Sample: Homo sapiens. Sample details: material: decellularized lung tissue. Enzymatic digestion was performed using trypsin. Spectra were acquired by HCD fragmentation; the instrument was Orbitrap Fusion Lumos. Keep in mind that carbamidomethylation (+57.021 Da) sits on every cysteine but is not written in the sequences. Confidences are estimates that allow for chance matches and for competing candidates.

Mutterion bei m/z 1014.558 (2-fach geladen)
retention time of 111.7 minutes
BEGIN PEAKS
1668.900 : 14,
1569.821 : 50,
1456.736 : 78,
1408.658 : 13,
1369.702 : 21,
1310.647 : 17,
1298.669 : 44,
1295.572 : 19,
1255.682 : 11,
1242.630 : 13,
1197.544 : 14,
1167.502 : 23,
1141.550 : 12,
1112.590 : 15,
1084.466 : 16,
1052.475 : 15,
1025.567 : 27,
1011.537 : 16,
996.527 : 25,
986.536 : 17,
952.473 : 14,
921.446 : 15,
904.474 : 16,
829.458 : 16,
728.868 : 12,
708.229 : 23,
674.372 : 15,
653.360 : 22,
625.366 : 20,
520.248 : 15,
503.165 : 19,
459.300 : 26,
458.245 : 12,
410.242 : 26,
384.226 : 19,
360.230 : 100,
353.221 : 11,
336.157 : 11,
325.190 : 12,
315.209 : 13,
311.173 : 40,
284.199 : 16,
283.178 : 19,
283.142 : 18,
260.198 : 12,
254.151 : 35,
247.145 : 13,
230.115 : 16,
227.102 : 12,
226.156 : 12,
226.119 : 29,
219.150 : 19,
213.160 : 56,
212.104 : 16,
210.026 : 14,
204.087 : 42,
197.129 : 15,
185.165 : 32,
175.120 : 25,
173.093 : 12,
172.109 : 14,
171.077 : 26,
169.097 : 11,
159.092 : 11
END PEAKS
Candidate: VIFVISAGETSHLDGEILK
Probability: 0.99
Mods: none | Formula: C92H150N22O29 | Matched intensity: 34% | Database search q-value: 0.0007 | Source protein: Collagen alpha-6(VI) chain (COL6A6, A6NMZ7) | Location: 2084-2102 | Measured neutral mass: 2027.101 Da | Order not shown by the fragments: V1-I2, G8-E9, T10-L13, D14-I17, L18-K19
Explained peaks: a2 185.165 | b2 213.160 | y2 260.198 | b3 360.230 | b4 459.300 | y6 674.372 | y14++ 728.868 | y10 1112.590 | y12 1298.669 | y13 1369.702 | y14 1456.736 | y15 1569.821 | y16 1668.900